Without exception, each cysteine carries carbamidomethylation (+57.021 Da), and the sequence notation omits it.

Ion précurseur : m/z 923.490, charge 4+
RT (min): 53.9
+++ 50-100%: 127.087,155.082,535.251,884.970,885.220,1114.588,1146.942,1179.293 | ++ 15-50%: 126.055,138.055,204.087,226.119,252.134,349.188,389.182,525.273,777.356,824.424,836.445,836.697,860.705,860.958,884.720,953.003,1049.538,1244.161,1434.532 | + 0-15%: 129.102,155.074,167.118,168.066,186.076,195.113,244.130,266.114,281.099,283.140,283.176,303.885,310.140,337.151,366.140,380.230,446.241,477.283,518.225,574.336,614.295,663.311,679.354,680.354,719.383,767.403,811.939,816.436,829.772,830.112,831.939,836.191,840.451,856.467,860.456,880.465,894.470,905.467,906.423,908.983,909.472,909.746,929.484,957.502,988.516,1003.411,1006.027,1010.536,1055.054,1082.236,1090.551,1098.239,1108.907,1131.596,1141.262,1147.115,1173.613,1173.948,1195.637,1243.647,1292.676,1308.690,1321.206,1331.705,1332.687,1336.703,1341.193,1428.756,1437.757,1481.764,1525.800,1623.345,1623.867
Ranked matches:
#1 GPPPPPGKPQGPPPQGGNKPQGPPPPGKPQGPPPQGGSK selected as M+1 (prob. 0.90)
Mods: none; Calculated monoisotopic mass: 3688.9226 Da; Share of listed intensity explained: 56%; Bonds covered: 17 of 38; From protein: Basic salivary proline-rich protein 2 (PRB2, P02812); Organism: Homo sapiens; Neutral mass: 3689.931 Da (M+1 peak); Order taken from the database: P6-K8, P9-G11, P14-K19, P20-Q21, P26-K28, P29-Q30, P32-K39
Ions assigned: 767.403: y(8) | 824.424: y(9) | 1049.538: y(11) | 525.273: y(11)++ | 1331.705: y(14) | 1428.756: y(15) | 1525.800: y(16) | 811.939: y(17)++ | 840.451: y(18)++ | 953.003: y(20)++ | 1243.647: y(26)++ | 1481.764: y(31)++ | 1082.236: y(34)+++ | 1114.588: y(35)+++ | 1146.942: y(36)+++ | 860.456: y(36)++++ | 1179.293: y(37)+++ | 884.720: y(37)++++ | 908.983: y(38)++++ | 155.082: b(2) | 252.134: b(3) | 349.188: b(4) | 446.241: b(5) | 1010.536: b(11) | 1006.027: b(21)++ | 1131.596: b(24)++ | 1321.206: b(28)++ | 129.102: y(1)-H2O | 831.939: y(18)-NH3++ | 884.970: b(19)-NH3++ | 127.087: a(2) | 167.118: internal-PP-CO | 195.113: internal-PP | 226.119: internal-PQ | 283.140: internal-PQG | 283.176: internal-PGK | 380.230: internal-PPGK | 477.283: internal-PPPGK | 574.336: internal-PPPPGK | 860.705: y(36)++++ isotope | 860.958: y(36)++++ 2nd isotope

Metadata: The specimen is from Homo sapiens. The sample: material: stimulated saliva; extract: LysC and trypsin digest; method: nano-LC C18 reversed phase, Q Exactive HF, top12 DDA HCD. Fragmentation mode: HCD.